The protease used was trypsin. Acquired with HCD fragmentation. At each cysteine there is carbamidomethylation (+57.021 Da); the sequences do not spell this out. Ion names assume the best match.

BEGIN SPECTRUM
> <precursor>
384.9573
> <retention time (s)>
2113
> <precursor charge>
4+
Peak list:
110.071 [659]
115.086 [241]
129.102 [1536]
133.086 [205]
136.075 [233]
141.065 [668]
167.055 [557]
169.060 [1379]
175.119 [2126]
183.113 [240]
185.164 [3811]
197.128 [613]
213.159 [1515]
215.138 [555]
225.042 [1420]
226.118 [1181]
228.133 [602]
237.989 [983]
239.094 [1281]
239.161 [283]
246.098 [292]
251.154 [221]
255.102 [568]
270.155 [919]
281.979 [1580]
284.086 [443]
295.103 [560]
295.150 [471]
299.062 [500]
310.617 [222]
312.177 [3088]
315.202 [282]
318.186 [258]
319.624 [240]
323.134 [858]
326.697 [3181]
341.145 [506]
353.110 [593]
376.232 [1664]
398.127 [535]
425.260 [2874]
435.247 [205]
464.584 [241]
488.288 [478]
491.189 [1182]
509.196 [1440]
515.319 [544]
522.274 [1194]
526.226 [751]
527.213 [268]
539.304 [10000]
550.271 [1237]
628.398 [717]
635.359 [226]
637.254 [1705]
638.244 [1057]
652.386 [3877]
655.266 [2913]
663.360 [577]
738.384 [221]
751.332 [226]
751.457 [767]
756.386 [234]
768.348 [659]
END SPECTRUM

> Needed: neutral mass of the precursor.
From (m/z − 1.00728) × 4 we get 1535.800 Da.

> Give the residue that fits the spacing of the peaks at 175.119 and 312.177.
With a residue mass of 137.059, histidine (H) matches the gap of 137.058.

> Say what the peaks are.
110.071: imm H, 169.060: b_2-H2O, 175.119: y_1, 185.164: int(IV-CO), 213.159: int(IV), 228.133: int(IN), 251.154: y_6+++, 270.155: y_4++, 284.086: b_3-H2O, 295.150: y_2-NH3, 312.177: y_2, 318.186: y_5-NH3++, 326.697: y_5++, 376.232: y_6++, 398.127: b_4-H2O, 425.260: y_3, 488.288: y_8-H2O++, 522.274: y_4-NH3, 526.226: b_5-H2O, 527.213: b_5-NH3, 539.304: y_4, 635.359: y_5-NH3, 652.386: y_5, 655.266: b_6-H2O, 751.457: y_6, 768.348: b_7-H2O

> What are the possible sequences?
EGDNKEIVINIHR
Confidence in the match: very high

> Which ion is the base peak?
The ion observed at m/z 539.304 is y_4. It represents the last 4 residues (NIHR), charge 1+.

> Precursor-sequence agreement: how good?
The error is -3.6 ppm, given a calculated m/z of 384.9587.